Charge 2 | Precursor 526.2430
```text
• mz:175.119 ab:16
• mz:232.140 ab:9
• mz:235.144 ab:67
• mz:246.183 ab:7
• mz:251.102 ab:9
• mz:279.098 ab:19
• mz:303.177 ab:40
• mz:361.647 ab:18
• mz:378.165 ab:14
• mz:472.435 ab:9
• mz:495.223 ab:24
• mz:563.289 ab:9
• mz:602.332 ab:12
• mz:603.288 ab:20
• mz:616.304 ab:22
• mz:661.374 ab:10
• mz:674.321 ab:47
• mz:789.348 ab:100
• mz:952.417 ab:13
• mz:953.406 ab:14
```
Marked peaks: 789.348 y7, 235.144 a2, 674.321 y6, 303.177 y2, 603.288 y5, 279.098 internal YD, 175.119 y1, 378.165 b3, 952.417 y8, 251.102 internal YD-CO
Sequences that fit:
1. VYDAANDQR - 0.99
Calculated mass: 1050.4730 Da; Error: -1.5 ppm; Explained intensity: 72%; Bond coverage: 6 of 8; Measured neutral mass: 1050.471 Da

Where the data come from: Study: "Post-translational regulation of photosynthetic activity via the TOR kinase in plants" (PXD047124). Material from Nicotiana benthamiana was analysed. Sample conditions: material: leaf; treatment: biotin labelling; time: 30 min; extract: streptavidin enrichment of biotinylated proteins. Proteins were cut into peptides with trypsin. Note that the data were acquired on Q Exactive with HCD fragmentation.